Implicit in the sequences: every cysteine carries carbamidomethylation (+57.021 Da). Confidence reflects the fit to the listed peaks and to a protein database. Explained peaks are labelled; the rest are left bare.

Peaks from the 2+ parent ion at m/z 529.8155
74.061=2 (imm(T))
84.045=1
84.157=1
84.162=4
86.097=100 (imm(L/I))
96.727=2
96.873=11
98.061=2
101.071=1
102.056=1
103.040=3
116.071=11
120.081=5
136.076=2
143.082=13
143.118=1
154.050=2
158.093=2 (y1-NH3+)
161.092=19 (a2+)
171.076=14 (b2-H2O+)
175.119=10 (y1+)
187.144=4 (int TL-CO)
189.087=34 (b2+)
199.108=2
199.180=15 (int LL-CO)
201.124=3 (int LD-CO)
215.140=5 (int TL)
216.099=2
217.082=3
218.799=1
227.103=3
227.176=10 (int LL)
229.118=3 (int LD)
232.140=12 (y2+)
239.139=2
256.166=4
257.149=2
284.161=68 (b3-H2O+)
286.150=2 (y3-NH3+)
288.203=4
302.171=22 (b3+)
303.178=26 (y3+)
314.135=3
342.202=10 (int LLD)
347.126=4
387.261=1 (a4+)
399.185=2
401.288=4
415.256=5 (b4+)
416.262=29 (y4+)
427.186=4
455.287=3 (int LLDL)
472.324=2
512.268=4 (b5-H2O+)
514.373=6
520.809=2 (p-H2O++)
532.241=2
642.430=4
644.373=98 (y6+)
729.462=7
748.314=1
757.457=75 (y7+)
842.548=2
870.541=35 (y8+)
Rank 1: STLLDLIAGR [99%]
Chemical formula: C46H83N13O15
Share of listed intensity explained: 83%
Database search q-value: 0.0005
Measured neutral mass: 1057.616 Da

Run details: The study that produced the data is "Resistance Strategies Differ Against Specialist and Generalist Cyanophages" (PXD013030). The sample: organism: Synechococcus; treatment: cyanophage infection. Proteolysis: trypsin. For these measurements the instrument was Q Exactive and fragmentation was done by HCD.